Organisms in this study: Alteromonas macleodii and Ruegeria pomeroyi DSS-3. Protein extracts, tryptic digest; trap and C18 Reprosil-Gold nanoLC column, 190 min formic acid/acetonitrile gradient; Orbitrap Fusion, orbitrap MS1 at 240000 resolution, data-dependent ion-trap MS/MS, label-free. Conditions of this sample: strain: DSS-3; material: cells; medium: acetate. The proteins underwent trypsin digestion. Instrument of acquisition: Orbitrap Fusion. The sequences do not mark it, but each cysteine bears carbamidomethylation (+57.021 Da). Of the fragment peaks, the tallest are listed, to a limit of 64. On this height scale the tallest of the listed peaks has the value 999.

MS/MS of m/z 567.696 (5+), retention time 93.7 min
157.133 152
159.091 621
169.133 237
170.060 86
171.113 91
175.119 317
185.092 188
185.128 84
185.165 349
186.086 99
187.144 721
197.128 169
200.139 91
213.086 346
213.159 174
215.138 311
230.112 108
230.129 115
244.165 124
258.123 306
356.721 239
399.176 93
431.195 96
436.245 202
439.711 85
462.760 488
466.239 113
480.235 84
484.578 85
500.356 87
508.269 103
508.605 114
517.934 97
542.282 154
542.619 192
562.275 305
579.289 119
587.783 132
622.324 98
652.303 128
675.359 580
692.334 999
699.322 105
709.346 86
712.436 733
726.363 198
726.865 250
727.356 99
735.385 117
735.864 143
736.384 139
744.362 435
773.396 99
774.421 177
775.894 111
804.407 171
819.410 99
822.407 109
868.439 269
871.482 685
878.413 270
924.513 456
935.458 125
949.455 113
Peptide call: RPNEAMHVKPYGAVGQVEPVLCNLR
Match confidence: 90%
Alternatives: -
Modifications: only the fixed ones; Molecular formula: C123H200N38O35S2; Theoretical neutral mass: 2833.4480 Da; Bond coverage: 11 of 24; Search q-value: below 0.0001; Precursor neutral mass: 2833.444 Da; Order taken from the database: R1-M6, H7-V8, K9-A13, V17-E18, C22-L24
What each peak is:
157.133 152 unknown
159.091 621 unknown
169.133 237 unknown
170.060 86 unknown
171.113 91 unknown
175.119 317 y1
185.092 188 unknown
185.128 84 unknown
185.165 349 unknown
186.086 99 unknown
187.144 721 unknown
197.128 169 unknown
200.139 91 unknown
213.086 346 unknown
213.159 174 unknown
215.138 311 unknown
230.112 108 unknown
230.129 115 unknown
244.165 124 unknown
258.123 306 unknown
356.721 239 unknown
399.176 93 unknown
431.195 96 unknown
436.245 202 y7++
439.711 85 unknown
462.760 488 unknown
466.239 113 unknown
480.235 84 unknown
484.578 85 b13+++
500.356 87 unknown
508.269 103 unknown
508.605 114 unknown
517.934 97 unknown
542.282 154 unknown
542.619 192 unknown
562.275 305 y4
579.289 119 b16+++
587.783 132 unknown
622.324 98 unknown
652.303 128 unknown
675.359 580 y5
692.334 999 unknown
699.322 105 b6
709.346 86 unknown
712.436 733 unknown
726.363 198 b13++
726.865 250 b13++ M+1
727.356 99 unknown
735.385 117 unknown
735.864 143 unknown
736.384 139 unknown
744.362 435 unknown
773.396 99 unknown
774.421 177 y6
775.894 111 b14++
804.407 171 b15++
819.410 99 unknown
822.407 109 unknown
868.439 269 b16++
871.482 685 y7
878.413 270 unknown
924.513 456 unknown
935.458 125 b8
949.455 113 unknown
Probable second peptide in the scan: WAWPEGYAR, charge 2, m/z 568.27; its peaks: 258.12 b2, 466.24 y4, 692.33 y6, 878.41 y7, 949.46 y8